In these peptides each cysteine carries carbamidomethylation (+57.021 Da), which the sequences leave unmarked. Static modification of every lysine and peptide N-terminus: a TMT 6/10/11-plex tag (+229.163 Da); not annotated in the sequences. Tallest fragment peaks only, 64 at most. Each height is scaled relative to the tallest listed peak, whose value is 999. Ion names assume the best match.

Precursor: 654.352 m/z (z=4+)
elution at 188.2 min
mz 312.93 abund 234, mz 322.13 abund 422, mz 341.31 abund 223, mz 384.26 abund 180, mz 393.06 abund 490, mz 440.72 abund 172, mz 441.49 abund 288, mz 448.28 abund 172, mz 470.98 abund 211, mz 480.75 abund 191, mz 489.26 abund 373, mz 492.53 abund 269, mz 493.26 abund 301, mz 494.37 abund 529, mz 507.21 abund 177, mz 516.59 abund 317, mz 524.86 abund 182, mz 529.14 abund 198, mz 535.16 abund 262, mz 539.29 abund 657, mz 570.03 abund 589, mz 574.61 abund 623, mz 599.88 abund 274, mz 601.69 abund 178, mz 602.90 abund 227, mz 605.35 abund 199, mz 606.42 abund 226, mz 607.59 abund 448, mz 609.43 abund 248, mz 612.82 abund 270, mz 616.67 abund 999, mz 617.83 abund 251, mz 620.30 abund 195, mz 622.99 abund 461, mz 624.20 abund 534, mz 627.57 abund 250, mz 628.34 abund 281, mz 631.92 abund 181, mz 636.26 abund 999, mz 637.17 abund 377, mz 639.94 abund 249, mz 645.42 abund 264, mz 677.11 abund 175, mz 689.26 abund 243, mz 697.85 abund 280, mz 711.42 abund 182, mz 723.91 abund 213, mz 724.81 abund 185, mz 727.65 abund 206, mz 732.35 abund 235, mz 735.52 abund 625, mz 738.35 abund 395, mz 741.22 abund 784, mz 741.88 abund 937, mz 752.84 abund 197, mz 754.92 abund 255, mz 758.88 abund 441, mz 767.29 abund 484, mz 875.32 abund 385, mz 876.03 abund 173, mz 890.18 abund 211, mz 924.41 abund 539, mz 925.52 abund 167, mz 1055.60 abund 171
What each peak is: [(322.13, "y2"), (393.06, "y3"), (494.37, "y4"), (767.29, "y6"), (384.26, "y6(2+)"), (620.30, "y11(2+)"), (741.22, "y14(2+)"), (876.03, "y17(2+)"), (489.26, "b7(2+)"), (602.90, "b10(2+)"), (689.26, "b12(2+)"), (738.35, "b13(2+)"), (875.32, "b16(2+)"), (924.41, "b17(2+)")]
Candidate: LDGHVLIVGAGDVASDVCLTAFR (confidence 0.99)
Molecular formula: C112[13C]4H189N30[15N]O35S
Monoisotopic mass: 2613.3788 Da
Intensity explained: 25%
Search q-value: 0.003
Source protein: dihydropyrimidine dehydrogenase (NADP(+)) (PAPYR_2780, A0ABQ8UP25)
Location: 325-347
Precursor neutral mass: 2613.379 Da
Order not fixed by the main ion series: L1-L6, V8-G9, G11-D12, A14-D16, C18-L19, F22-R23

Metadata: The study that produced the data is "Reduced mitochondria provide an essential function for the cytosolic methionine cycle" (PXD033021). Species: Paratrimastix pyriformis. The sample: material: cells; tmt channels: differential centrifugation subcellular fractions (LOPIT). Enzyme: trypsin. The spectra come from Orbitrap Fusion, and fragmentation was by CID. Low-resolution MS/MS; allow 0.5 m/z on fragment masses.